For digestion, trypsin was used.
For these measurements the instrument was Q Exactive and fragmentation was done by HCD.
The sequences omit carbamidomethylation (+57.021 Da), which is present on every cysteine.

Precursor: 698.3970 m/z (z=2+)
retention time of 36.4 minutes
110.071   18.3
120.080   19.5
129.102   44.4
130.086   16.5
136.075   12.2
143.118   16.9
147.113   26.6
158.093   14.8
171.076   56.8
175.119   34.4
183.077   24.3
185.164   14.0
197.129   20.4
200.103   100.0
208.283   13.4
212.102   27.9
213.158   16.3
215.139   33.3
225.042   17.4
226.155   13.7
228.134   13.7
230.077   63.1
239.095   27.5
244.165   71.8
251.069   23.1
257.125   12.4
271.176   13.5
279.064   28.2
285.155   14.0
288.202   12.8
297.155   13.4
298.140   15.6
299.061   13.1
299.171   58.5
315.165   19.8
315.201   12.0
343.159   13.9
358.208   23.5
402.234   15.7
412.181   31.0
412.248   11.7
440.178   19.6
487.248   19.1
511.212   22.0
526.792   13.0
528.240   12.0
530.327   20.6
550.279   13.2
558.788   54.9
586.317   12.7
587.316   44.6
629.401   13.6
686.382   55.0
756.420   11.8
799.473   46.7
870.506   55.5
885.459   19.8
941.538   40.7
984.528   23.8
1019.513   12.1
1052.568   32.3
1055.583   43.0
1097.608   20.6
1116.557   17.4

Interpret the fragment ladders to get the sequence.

The precursor at m/z 698.3970 with charge 2+ has a neutral mass of 1394.779 Da.

The y series goes from the C-terminus, and its starting value is water plus a proton (19.018):
y1 147.113: +128.095 = K
y2 244.165: +97.052 = P
y3 358.208: +114.043 = N
y4 487.248: +129.040 = E
y5 586.317: +99.069 = V
y7 756.420: +170.103 = a gap that could be A + V, or G + L/I
y8 885.459: +129.039 = E
y9 984.528: +99.069 = V
y10 1097.608: +113.080 = L/I
From the last y ion to the whole peptide (MH+): 298.18 = an unassigned stretch

Reading from the N-terminal end, the b series starts at a proton (1.007):
b2 200.103: +199.096 = a gap that could be A + Q
b3 299.171: +99.068 = V
b4 412.248: +113.077 = L/I

Partial sequence: [199.096]VLVE[170.103]VENPK. L stands for leucine or isoleucine, which have the same mass.

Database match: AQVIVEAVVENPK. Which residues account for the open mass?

AQ weighs 199.096, for the gap of 199.096.
AV weighs 170.106, for the gap of 170.103.
Total: 1394.777 Da calculated, 1394.779 Da from the precursor.

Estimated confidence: 99%
Fragment assignments:
mz,ion
147.113,y1
244.165,y2
358.208,y3
487.248,y4
586.317,y5
756.420,y7
885.459,y8
984.528,y9
1097.608,y10
200.103,b2
299.171,b3
412.248,b4
129.102,y1-H2O
130.086,y1-NH3
226.155,y2-H2O
183.077,b2-NH3
271.176,a3
343.159,internal VEN